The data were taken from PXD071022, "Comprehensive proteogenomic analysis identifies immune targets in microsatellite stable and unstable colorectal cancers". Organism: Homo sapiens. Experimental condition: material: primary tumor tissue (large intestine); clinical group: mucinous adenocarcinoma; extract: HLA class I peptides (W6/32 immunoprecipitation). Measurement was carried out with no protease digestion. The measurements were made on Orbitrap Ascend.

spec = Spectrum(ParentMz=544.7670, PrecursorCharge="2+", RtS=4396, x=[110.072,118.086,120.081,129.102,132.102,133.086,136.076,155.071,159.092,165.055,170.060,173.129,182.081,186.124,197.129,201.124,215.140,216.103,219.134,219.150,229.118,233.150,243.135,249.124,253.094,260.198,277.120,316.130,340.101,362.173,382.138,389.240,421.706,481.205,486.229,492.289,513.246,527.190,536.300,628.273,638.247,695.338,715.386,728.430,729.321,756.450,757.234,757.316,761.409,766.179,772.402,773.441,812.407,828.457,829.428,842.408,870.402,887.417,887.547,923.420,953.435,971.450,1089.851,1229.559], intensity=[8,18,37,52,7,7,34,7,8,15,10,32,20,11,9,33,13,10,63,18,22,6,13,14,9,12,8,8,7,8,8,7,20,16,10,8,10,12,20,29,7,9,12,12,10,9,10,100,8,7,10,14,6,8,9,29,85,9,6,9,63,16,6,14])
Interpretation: FEVHDEITV
Certainty: firm
Precursor error: +0.8 ppm | Share of listed intensity explained: 56% | Cleavages seen: 6 of 8 | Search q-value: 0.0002 | From protein: Structural maintenance of chromosomes protein 2 (SMC2, O95347) | Residues: 95-103 | Protein's organism: Homo sapiens | Measured neutral mass: 1087.519 Da | Residues whose order the peaks leave open: F1-E2, V3-H4
Peak assignments: imm(H) = 110.072, y1+ = 118.086, imm(F) = 120.081, IT-H2O internal = 197.129, y2-H2O+ = 201.124, IT internal = 215.140, y2+ = 219.134, EV internal = 229.118, EI internal = 243.135, a2+ = 249.124, HD internal = 253.094, b2+ = 277.120, HDE internal = 382.138, EVHD internal = 481.205, b8++ = 486.229, b4+ = 513.246, b5+ = 628.273, y6-H2O+ = 695.338, a6+ = 729.321, b6+ = 757.316, a7+ = 842.408, b7+ = 870.402, b8-H2O+ = 953.435, b8+ = 971.450